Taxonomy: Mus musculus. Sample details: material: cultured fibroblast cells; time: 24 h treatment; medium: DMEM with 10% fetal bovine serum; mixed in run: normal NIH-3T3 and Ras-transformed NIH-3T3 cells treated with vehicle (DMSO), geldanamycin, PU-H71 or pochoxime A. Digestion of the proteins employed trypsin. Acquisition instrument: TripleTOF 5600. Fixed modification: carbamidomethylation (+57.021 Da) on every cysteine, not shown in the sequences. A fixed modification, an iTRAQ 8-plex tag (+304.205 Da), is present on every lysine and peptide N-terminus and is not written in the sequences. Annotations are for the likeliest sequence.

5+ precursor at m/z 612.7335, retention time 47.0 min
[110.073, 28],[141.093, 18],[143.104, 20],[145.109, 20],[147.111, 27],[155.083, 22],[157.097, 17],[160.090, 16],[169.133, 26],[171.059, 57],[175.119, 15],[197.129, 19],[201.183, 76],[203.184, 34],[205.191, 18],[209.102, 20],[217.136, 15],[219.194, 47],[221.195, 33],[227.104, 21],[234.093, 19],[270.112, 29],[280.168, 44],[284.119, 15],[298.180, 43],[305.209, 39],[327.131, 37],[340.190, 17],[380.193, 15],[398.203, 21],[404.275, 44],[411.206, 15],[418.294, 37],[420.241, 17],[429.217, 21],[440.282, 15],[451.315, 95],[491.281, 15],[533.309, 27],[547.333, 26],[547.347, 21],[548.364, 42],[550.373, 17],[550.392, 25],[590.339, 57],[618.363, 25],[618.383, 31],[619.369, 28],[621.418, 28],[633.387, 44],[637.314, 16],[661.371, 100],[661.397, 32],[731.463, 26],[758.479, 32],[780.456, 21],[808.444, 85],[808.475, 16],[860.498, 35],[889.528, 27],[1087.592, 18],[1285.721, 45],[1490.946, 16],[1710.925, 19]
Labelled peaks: y1 +K = 451.32, y2 +V = 550.39, y3 +A = 621.42, y4 +H = 758.48, y5 +M = 889.53, y9 = 1285.72, y14 = 1710.93, b1 +V = 404.28, b2 +E = 533.31, b3 +G = 590.34, b4 +A = 661.37, b5 +F = 808.44, b8-H2O = 1087.59, a4 = 633.39, PVTM internal = 429.22, imm. H = 110.07, cleaved tag = 305.21
Potential peptides:
#1 VEGAFPVTMLPGDGVGPELMHAVK (90%)
Chemical formula: C124[13C]14H223N33[15N]2O38S2 | Mass error: -4.4 ppm | Bonds covered: 12 of 23 | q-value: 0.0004 | Source protein: Isocitrate dehydrogenase [NAD] subunit, mitochondrial (Idh3b, Q91VA7) | Organism: Mus musculus | Measured neutral mass: 3058.631 Da | Order not fixed by the main ion series: P6-L10, P11-V15, G16-L19